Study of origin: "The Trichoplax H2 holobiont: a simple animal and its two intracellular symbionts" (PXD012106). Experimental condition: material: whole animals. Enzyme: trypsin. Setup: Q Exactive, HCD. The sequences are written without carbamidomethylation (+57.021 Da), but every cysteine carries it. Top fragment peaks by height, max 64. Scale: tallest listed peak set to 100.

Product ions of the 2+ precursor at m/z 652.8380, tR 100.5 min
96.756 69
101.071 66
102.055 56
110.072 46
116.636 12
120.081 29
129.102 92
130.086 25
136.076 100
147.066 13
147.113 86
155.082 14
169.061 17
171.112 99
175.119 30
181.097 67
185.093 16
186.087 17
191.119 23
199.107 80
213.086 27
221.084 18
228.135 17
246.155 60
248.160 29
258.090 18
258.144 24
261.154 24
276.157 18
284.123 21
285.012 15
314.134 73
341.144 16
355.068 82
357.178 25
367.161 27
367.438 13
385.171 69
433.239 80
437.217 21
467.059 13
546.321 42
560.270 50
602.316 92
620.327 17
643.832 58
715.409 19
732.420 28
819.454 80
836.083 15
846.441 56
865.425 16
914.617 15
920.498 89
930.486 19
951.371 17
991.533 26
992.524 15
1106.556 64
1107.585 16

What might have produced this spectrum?
TPDATSSVLGQTK
Match probability: 0.99
Other contenders: nothing close

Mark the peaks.
147.113	y1
248.160	y2
433.239	y4
546.321	y5
732.420	y7
819.454	y8
920.498	y9
991.533	y10
1106.556	y11
602.316	y12^2+
199.107	b2
314.134	b3
385.171	b4
129.102	y1-H2O
130.086	y1-NH3
181.097	b2-H2O
367.161	b4-H2O
171.112	a2
357.178	a4
643.832	prec-H2O^2+
185.093	int(PD-CO)
186.087	int(GQ)
213.086	int(PD)
284.123	int(PDA)
101.071	imm(Q)

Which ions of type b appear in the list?
b2, b3 and b4.

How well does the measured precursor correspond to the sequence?
Expected m/z 652.8383; deviation -0.4 ppm.